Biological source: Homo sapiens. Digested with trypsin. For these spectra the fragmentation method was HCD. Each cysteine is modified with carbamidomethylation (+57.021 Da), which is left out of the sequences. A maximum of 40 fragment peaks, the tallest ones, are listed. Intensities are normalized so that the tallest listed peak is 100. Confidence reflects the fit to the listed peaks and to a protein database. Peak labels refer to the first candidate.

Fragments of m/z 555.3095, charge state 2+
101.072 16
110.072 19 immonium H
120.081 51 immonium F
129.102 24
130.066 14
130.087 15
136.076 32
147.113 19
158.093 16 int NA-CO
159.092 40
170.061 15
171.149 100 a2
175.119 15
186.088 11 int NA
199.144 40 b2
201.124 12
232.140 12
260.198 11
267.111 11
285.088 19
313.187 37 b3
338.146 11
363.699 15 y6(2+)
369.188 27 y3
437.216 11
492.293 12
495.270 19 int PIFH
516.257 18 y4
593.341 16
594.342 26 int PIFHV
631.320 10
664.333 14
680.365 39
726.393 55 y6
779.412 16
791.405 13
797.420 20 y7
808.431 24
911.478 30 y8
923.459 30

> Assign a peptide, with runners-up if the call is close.
VVNAPIFHVN
Estimated probability: 0.99
Close rivals: none

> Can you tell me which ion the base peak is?
Assignment for m/z 171.149: a2, i.e. the first 2 residues (VV), charge 1+, minus CO.

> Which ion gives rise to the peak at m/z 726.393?
The peak at m/z 726.393 is the ion y6, which here means the last 6 residues (PIFHVN), charge 1+.

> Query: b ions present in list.
b2 and b3.